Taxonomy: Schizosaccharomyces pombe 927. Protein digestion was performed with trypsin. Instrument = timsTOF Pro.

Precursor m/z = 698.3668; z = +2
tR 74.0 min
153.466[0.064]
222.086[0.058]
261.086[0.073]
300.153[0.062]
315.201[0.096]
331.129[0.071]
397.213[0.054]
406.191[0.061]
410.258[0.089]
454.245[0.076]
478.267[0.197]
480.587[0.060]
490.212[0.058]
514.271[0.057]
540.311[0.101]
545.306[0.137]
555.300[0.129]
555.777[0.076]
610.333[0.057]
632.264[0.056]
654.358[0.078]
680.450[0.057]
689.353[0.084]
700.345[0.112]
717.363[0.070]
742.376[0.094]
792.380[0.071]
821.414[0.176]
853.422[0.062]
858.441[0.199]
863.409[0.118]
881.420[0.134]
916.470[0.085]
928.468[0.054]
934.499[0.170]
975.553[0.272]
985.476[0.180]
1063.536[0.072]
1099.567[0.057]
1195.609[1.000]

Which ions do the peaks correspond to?
1195.609 is y10; 478.267 is y4; 985.476 is y8; 315.201 is y3; 742.376 is y6; 689.353 is p-18^2; 654.358 is b6; 454.245 is internal PLGW; 1063.536 is b9-18; 928.468 is y7

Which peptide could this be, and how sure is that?
VTPLGWTYYPAK
Chance of being right: 99%

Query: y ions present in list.
y3, y4, y6, y7, y8 and y10.

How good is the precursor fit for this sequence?
Calculation gives m/z 698.3690, hence an error of -3.1 ppm.